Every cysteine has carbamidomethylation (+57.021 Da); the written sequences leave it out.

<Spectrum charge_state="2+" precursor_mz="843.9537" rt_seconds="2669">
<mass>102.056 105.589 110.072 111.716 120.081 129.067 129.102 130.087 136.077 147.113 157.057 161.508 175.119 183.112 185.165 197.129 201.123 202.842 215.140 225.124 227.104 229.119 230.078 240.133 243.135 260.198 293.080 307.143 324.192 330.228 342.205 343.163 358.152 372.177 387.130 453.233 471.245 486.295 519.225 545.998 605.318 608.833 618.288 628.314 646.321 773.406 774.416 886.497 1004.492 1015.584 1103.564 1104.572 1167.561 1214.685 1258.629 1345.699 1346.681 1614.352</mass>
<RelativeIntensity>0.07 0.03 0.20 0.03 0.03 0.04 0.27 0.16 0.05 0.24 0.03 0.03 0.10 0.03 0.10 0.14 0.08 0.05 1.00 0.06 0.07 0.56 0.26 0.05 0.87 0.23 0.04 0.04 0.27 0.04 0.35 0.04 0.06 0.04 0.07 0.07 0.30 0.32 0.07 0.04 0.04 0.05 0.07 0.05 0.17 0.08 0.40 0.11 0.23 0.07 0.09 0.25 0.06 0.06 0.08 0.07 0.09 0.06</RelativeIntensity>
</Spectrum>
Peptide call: EIVEIVTEKCPEIK
Match probability: 99%
Lower-ranked matches: none found
Molecular formula: C74H127N17O25S | Error: +1.1 ppm | Measured neutral mass: 1685.893 Da | Residues the ladder does not order: E1-I2, T7-E8, P11-E12
Interpreted peaks:
  102.06 a1
  129.10 y1-18
  130.09 y1-17
  147.11 y1
  183.11 internal VT-18
  201.12 internal VT
  215.14 a2
  225.12 b2-18
  227.10 internal PE
  229.12 internal VE
  243.14 b2
  260.20 y2
  324.19 b3-18
  342.21 b3
  387.13 internal CPE
  453.23 b4-18
  471.25 b4
  486.30 y4
  519.23 internal TEKC
  608.83 y10^2
  628.31 y5-18
  646.32 y5
  774.42 y6
  1004.49 y8
  1103.56 y9
  1345.70 y11

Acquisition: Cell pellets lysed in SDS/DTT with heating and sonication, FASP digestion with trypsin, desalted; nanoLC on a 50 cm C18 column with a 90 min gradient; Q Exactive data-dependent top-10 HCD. Conditions of this sample: material: cell pellet. For digestion, trypsin was used. Run on Q Exactive.